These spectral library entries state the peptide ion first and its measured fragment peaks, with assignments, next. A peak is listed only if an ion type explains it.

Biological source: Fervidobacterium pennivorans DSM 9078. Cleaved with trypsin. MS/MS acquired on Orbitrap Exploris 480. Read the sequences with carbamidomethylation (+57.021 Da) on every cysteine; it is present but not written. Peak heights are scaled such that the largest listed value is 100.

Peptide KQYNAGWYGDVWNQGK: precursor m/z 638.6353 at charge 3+
120.081 17 b2-H2O 2+
129.102 59 y1-H2O
130.085 5 y1-NH3
136.076 100 immonium Y
147.113 10 y1
159.091 63 immonium W
204.134 8 y2
314.181 5 y3-H2O
315.169 6 y3-NH3
332.192 9 y3
336.119 7 internal YGD
446.235 19 y4
615.291 5 y5-NH3
632.314 29 y5
645.297 7 b6-NH3
662.325 20 b6
731.382 13 y6
820.414 12 a7
846.410 10 y7
848.404 28 b7
903.431 35 y8
1066.495 11 y9
1183.512 7 b10
Probability correct: 0.99

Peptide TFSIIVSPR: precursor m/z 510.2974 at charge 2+
120.081 100 immonium F
157.097 2 internal SP-CO
173.128 6 internal SI-CO
175.119 2 y1
185.092 2 internal SP
201.123 5 internal SI
221.128 43 a2
249.124 11 b2
255.143 4 y2-NH3
272.173 3 y2
314.209 4 internal SII
318.144 9 b3-H2O
336.157 4 b3
342.175 2 y3-NH3
359.204 5 y3
458.271 12 y4
571.357 21 y5
684.437 6 y6
771.472 36 y7
Probability correct: 0.99

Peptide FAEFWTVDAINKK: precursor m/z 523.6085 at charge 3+
120.081 100 immonium F
129.102 14 y1-H2O
130.086 3 y1-NH3
147.113 4 y1
159.091 22 immonium W
173.092 3 internal AE-CO
173.128 5 internal TV-CO
191.118 24 a2
201.087 5 internal AE
201.123 2 internal TV
215.102 2 internal VD
219.112 12 b2
243.145 5 internal NK
249.123 8 internal EF-CO
275.208 3 y2
277.118 3 internal EF
288.135 1 internal WT
300.156 2 internal DAI
306.160 4 internal FW-CO
334.154 4 internal FW
348.155 10 b3
372.223 4 y3-NH3
387.188 2 internal TVDA
389.251 8 y3
463.198 1 internal EFW
495.220 2 b4
502.333 3 y4
529.282 2 y9-NH3 2+
537.799 3 y9 2+
573.369 8 y5
675.855 2 y11 2+
688.396 17 y6
787.466 11 y7
888.513 17 y8
1074.594 5 y9
Probability correct: 0.99

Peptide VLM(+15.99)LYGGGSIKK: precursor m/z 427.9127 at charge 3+
129.102 73 y1-H2O
130.086 12 y1-NH3
136.075 100 immonium Y
147.112 23 y1
185.164 59 a2
213.159 22 b2
275.207 20 y2
295.188 5 y6 2+
296.197 5 b3-CH4SO
323.697 6 y7 2+
360.195 25 b3
374.211 5 internal LM(+15.99)L
388.292 5 y3
405.228 9 y8 2+
424.188 5 internal M(+15.99)LY
473.279 5 b4
475.323 6 y4
503.290 8 y10-CH4SO 2+
532.346 6 y5
535.284 9 y10 2+
559.831 4 y11-CH4SO 2+
589.363 12 y6
591.832 5 y11 2+
646.387 54 y7
809.451 55 y8
922.533 23 y9
Probability correct: 0.99